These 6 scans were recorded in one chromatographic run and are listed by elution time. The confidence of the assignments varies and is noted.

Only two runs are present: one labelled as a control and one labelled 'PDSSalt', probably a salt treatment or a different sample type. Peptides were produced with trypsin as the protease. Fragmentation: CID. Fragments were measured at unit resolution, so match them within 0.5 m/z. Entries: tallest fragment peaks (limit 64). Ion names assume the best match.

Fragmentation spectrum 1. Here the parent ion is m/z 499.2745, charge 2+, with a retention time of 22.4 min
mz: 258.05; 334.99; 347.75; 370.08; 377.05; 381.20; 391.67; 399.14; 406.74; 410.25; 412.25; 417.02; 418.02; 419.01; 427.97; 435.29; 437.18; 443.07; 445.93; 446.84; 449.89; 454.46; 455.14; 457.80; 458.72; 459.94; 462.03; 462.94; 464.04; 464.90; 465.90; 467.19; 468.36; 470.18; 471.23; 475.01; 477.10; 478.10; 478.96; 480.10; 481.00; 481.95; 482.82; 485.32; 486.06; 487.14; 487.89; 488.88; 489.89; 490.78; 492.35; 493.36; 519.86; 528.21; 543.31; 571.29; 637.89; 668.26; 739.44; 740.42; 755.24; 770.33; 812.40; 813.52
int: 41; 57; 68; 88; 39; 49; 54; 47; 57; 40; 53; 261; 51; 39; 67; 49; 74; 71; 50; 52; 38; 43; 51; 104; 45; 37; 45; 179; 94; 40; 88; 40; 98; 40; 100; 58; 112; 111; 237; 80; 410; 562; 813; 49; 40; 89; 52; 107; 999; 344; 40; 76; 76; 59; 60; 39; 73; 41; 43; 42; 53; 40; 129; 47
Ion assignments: none made
Sequence: unknown

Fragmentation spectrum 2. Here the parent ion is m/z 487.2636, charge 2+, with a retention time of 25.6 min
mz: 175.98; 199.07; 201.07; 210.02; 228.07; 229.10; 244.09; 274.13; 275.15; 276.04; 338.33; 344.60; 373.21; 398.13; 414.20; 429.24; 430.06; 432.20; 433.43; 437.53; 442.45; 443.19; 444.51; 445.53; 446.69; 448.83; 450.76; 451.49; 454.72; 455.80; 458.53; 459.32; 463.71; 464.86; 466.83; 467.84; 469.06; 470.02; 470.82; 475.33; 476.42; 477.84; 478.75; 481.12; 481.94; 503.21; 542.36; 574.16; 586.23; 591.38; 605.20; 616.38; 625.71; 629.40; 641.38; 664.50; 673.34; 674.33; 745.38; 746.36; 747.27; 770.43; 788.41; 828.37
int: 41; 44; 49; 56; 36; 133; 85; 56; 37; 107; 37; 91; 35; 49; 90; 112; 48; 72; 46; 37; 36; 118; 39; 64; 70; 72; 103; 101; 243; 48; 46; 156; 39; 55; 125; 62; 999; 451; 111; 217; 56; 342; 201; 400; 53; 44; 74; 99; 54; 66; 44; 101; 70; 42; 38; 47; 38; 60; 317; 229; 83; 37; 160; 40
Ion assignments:
201.07	a2+
229.10	b2+
414.20	y4-H2O+
429.24	b4+
432.20	y4+
477.84	precursor-H2O++
542.36	b5+
616.38	y6+
641.38	b6+
745.38	y7+
770.43	b7+
Sequence: VEEAIVEGK
Assignment confidence: strong
Matched intensity: 19%; Residues the ladder does not order: V1-E2, G8-K9

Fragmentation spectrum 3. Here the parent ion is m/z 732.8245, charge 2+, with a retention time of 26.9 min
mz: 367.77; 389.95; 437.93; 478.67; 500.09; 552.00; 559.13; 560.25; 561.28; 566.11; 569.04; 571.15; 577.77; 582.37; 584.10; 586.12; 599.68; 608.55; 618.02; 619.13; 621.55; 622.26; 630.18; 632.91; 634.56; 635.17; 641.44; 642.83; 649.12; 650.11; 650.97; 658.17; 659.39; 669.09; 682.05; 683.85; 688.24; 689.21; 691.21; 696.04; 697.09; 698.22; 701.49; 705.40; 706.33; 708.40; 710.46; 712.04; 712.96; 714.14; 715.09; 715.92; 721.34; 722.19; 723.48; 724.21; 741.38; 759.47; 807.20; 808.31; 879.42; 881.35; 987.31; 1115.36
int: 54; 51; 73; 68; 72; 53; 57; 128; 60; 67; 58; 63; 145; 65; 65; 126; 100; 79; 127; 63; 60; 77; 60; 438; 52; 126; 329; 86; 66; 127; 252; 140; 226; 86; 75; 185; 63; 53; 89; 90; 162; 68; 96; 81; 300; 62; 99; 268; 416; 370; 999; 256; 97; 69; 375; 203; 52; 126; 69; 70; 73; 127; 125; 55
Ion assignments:
500.09	b4+
658.17	b6+
659.39	b12++
688.24	y6-H2O+
706.33	y6+
723.48	precursor-H2O++
741.38	b7-H2O+
759.47	b7+
807.20	y7+
987.31	b9+
1115.36	b10+
Sequence: YHAQGTTPMQTTE
Assignment confidence: strong
Matched intensity: 18%; Residues the ladder does not order: Y1-Q4, G5-T6, P8-M9

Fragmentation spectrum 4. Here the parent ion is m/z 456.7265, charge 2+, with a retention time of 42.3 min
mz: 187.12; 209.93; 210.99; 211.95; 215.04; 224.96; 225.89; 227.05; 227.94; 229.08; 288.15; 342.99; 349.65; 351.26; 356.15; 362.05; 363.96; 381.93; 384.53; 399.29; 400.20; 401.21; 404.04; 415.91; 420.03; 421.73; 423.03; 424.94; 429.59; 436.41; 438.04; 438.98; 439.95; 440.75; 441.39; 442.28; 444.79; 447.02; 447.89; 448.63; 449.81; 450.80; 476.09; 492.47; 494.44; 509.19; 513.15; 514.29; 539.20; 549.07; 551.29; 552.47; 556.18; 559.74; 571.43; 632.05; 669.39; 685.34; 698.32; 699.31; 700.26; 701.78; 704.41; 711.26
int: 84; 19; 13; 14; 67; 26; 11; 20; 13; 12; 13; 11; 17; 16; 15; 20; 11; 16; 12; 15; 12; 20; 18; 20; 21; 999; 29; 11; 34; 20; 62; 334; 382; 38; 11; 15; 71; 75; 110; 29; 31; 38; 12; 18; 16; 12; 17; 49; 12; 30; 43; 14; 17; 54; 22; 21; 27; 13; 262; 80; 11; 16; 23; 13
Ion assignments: none made
Sequence: no reliable match

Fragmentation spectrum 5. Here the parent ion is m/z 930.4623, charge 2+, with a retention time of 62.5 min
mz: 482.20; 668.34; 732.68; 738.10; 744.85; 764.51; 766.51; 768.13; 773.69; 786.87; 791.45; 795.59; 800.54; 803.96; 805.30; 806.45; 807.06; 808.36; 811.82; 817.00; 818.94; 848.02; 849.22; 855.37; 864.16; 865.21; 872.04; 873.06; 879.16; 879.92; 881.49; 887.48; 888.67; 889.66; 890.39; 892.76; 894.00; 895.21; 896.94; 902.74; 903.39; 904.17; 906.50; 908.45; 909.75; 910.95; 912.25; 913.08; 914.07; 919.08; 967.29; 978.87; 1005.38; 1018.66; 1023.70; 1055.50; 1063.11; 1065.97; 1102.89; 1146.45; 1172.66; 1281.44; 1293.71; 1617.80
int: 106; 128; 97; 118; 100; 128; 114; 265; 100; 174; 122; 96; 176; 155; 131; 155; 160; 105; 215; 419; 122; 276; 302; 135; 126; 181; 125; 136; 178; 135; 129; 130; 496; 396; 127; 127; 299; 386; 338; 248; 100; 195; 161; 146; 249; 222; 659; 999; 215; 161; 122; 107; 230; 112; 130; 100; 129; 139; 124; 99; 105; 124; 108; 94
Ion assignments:
482.20	y4+
768.13	y13++
855.37	y7+
890.39	b8+
1005.38	b9+
1172.66	y10+
Sequence: ILVYQASDDPLYSGYR
Assignment confidence: weak

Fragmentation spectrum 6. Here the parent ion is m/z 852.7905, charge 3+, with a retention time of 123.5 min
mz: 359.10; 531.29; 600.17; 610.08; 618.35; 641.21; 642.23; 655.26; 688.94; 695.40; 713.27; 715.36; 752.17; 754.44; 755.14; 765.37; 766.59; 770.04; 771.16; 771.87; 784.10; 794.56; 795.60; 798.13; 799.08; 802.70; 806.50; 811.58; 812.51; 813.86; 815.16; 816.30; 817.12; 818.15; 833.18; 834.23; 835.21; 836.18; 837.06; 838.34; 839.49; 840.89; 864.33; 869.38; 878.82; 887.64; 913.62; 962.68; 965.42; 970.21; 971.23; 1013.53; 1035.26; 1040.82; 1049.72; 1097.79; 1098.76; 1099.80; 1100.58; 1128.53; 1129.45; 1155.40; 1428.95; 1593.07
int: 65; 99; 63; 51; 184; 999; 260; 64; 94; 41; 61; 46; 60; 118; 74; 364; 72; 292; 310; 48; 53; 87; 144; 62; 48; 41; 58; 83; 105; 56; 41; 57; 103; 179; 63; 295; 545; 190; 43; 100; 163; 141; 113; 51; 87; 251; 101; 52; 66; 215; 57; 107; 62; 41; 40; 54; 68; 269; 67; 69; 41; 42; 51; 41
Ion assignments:
359.10	y3+
531.29	y5+
618.35	y6+
695.40	b8-H2O+
713.27	b8+
765.37	y7+
812.51	b9+
869.38	b10+
887.64	b18-H2O++
913.62	y17-H2O++
965.42	y9+
970.21	b19++ or y18-H2O++
1013.53	b20++
1098.76	y21-H2O++
1099.80	b22++
1128.53	y10+
1129.45	y10+ iso1
1428.95	b15+
Sequence: GTALGAEIVGTFVLVYTVFSATDPK
Assignment confidence: very strong
Matched intensity: 28%; Residues the ladder does not order: G1-I8, T11-V15, T17-V18, A21-T22, D23-K25